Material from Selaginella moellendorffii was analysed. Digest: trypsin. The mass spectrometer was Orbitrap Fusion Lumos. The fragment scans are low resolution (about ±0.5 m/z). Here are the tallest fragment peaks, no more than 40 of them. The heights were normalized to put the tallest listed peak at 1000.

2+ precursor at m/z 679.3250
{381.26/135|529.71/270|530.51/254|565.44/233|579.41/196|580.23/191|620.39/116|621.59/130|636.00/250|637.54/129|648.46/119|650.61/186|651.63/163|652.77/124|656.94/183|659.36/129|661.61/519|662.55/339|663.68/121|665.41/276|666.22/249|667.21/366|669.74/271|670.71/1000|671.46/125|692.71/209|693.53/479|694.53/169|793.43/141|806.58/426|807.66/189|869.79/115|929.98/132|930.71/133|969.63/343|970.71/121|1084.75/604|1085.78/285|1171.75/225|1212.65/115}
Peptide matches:
1) WSDYIQDW(+3.99)IK	0.85
2) other	0.15
PTMs: oxidation to kynurenine on W8
Molecular formula: C64H88N14O19
Theoretical neutral mass: 1356.6350 Da
Precursor error: +0.3 ppm
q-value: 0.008
Order taken from the database: D7-K10
Matched peaks: 565.44 y4+, 693.53 y5+, 806.58 y6+, 969.63 y7+, 1084.75 y8+, 1171.75 y9+, 665.41 b5+, 793.43 b6+, 670.71 p-H2O++, 694.53 y5+ isotope, 807.66 y6+ isotope, 970.71 y7+ isotope, 1085.78 y8+ isotope